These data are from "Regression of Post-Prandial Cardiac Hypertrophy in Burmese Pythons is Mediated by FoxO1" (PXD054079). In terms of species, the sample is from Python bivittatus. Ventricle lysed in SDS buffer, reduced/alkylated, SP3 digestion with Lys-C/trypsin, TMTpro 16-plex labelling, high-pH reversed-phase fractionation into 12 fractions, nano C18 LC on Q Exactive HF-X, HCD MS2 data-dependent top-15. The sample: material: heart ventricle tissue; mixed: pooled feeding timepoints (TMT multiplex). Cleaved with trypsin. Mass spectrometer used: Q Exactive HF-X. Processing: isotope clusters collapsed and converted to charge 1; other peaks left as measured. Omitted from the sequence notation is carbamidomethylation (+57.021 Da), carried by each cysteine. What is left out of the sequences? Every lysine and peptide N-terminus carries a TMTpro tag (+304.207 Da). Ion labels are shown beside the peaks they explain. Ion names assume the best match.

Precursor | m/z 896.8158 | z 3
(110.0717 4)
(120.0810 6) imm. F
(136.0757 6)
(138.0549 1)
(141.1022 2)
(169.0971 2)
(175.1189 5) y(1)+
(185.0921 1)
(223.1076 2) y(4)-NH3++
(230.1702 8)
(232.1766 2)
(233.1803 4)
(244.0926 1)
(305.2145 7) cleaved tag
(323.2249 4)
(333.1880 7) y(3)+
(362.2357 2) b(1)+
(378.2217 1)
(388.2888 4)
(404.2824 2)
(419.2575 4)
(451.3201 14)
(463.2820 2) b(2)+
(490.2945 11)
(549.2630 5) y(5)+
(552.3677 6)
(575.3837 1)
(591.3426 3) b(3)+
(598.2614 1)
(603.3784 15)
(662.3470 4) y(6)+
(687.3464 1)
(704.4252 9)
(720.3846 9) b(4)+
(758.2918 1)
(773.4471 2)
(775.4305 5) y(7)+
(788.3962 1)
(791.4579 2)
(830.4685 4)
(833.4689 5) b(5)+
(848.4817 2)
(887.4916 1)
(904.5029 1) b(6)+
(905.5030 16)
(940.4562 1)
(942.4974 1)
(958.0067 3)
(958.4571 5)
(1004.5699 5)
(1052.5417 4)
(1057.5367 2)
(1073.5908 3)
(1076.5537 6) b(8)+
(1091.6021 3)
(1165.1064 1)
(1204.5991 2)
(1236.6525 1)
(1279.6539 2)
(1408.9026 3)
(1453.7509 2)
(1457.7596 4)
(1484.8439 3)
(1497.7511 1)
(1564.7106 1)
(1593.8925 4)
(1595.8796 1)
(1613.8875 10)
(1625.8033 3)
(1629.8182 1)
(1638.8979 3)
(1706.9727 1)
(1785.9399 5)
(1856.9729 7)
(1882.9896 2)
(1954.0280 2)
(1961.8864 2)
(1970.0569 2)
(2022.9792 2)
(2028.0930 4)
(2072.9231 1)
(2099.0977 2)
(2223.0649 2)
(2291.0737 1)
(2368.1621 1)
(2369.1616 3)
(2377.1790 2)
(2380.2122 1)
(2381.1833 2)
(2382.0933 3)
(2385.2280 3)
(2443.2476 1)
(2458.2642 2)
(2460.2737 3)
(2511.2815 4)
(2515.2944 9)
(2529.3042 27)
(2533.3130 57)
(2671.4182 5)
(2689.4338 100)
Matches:
1. GTQEIAGDEKFEIISEGTR [0.90]
Mods: only the fixed ones; Chemical formula: C104[13C]14H192N26[15N]4O40; Calculated mass: 2687.4263 Da; Mass error: -0.3 ppm; Matched intensity: 13%; Backbone bonds with an ion: 12 of 18; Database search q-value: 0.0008; Source protein: Titin (TTN, A0A9F5I8Y1); Protein positions: 11167-11185; Order not fixed by the main ion series: G7-D8, E9-E12, S15-E16, G17-T18